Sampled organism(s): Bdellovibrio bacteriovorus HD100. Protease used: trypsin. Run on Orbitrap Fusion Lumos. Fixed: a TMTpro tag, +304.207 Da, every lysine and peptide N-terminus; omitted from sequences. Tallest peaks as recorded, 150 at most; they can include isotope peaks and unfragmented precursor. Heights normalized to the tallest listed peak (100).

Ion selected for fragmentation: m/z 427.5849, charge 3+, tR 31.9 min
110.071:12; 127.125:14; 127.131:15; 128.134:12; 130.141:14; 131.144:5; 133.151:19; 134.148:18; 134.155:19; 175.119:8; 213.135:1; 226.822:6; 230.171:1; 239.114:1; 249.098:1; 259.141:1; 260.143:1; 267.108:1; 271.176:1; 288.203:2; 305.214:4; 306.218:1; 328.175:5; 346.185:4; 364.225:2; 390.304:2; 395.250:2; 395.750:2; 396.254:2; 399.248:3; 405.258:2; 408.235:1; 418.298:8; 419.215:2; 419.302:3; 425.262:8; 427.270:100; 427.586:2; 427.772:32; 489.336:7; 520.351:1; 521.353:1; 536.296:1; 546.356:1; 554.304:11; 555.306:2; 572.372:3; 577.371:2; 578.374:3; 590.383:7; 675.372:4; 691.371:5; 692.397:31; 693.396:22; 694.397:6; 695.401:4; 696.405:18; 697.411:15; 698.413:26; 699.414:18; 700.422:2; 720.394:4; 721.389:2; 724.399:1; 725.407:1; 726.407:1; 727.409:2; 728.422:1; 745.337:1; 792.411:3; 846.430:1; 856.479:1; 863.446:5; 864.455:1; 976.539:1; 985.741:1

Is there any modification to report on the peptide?
Negative.

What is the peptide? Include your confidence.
{"LATHEHLR": "99%"}

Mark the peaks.
y1 = 175.119; y2 = 288.203; y3 = 425.262; y3++ = 213.135; y4 = 554.304; y5++ = 346.185; y6 = 792.411; y7 = 863.446; b1 = 418.298; b2 = 489.336; b3 = 590.383; b4++ = 364.225; b5 = 856.479; y2-NH3 = 271.176; y3-NH3 = 408.235; y4-H2O = 536.296; b3-H2O = 572.372; a1 = 390.304; precursor+++ = 427.586; int TH = 239.114; int HE-H2O = 249.098; int HE = 267.108; Imm-H = 110.071; whole tag = 305.214; tag reporter = 127.125; tag reporter = 127.131; tag reporter = 128.134; tag reporter = 130.141; tag reporter = 131.144; tag reporter = 133.151; tag reporter = 134.148; tag reporter = 134.155; whole tag isotope = 306.218; b1 isotope = 419.302; y4 isotope = 555.306; y7 isotope = 864.455

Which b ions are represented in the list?
b1, b2, b3, b4 and b5.

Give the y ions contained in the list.
y1, y2, y3, y4, y5, y6 and y7.

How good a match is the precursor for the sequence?
The computed m/z is 427.5847; the error is therefore +0.6 ppm.

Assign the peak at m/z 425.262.
The m/z 425.262 peak is y3, meaning the last 3 residues (HLR), charge 1+.